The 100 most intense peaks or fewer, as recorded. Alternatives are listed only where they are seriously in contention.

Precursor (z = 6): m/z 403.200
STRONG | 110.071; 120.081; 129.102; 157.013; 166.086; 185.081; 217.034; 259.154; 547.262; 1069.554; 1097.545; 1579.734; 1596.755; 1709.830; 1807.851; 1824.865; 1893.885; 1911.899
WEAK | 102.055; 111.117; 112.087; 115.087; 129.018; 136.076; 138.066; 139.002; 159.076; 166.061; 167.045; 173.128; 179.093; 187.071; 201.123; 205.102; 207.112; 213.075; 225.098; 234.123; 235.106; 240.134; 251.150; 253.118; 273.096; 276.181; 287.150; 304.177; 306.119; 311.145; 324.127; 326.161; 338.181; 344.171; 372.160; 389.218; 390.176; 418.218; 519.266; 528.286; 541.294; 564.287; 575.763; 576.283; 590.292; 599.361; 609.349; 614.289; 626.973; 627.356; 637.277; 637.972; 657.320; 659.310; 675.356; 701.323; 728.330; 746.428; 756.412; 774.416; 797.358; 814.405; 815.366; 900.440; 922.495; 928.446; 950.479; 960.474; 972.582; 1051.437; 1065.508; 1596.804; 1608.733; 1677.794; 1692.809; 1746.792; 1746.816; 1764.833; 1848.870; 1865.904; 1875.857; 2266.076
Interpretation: FRGGEKVGEHNGGRDLDSLHSF
Certainty: 0.99
Next best: none
Chemical formula: C103H156N34O34
Intensity explained: 66%
Backbone bonds with an ion: 13 of 21
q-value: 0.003
Observed mass: 2413.156 Da
Order not fixed by the main ion series: F1-R2, G8-H10, N11-D15
Peak identities:
E immonium 102.06
H immonium 110.07
R-NH3 immonium 112.09
F immonium 120.08
int. GE-CO 159.08
y1 166.09
int. SL-CO 173.13
int. GE 187.07
int. SL 201.12
int. HS 225.10
y2-H2O 235.11
int. LH 251.15
y2 253.12
a2 276.18
b2-NH3 287.15
b2 304.18
int. GEH-H2O 306.12
int. GEH 324.13
b6^2+ 338.18
b3-NH3 344.17
y3 390.18
b4 418.22
a5 519.27
b5 547.26
y5 590.29
b18^3+ 637.97
y12^2+ 659.31
b6 675.36
a7 746.43
b7-H2O 756.41
b7 774.42
a10 1069.55
b10 1097.55
b15-NH3 1579.73
b15 1596.76
b16-NH3 1692.81
b16 1709.83
b17-NH3 1807.85
b17 1824.87
b18-H2O 1893.89
b18 1911.90

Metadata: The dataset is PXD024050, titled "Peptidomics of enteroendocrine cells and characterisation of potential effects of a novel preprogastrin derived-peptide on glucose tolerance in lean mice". The sample was sourced from Mus musculus. The peptides went into the measurement without being digested by a protease. Recorded on Q Exactive.